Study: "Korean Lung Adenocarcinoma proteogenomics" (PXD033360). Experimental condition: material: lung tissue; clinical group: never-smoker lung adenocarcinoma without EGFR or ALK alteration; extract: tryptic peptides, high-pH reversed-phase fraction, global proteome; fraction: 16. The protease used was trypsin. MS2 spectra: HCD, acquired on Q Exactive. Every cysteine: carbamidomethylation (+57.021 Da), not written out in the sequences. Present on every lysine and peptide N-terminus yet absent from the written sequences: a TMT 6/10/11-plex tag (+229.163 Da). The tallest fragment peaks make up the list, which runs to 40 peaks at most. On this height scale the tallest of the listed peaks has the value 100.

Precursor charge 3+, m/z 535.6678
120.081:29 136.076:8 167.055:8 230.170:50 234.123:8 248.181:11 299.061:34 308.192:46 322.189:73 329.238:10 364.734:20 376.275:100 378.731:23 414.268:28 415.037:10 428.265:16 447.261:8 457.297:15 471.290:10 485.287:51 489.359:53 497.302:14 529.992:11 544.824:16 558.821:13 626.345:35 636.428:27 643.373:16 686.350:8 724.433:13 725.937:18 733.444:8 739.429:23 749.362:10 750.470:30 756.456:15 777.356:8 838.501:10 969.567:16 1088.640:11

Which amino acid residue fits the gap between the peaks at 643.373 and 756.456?
Gap 113.083: leucine or isoleucine (L/I), residue mass 113.084.

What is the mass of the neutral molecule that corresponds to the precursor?
The expression (m/z − 1.00728) × 3 evaluates to 1603.982 Da.

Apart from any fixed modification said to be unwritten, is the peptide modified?
Modifications to report: none.

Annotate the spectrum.
120.081: imm(F)
230.170: cleaved tag
322.189: b3²⁺
376.275: y1
378.731: b4²⁺
428.265: b5²⁺
485.287: b6²⁺
489.359: y2
497.302: b2-NH3
529.992: precursor-NH3³⁺
558.821: b7²⁺
626.345: b3-NH3
636.428: y3
643.373: b3
733.444: y4-NH3
739.429: b4-NH3
750.470: y4
756.456: b4
838.501: b5-NH3
969.567: b6

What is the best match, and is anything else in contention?
- RQELVNFLK (0.99)

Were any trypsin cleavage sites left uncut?
1; cleavage was missed after R1.

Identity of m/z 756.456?
The peak at m/z 756.456 comes from b4, that is, the first 4 residues (RQEL), charge 1+.

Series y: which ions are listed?
y1, y2, y3 and y4.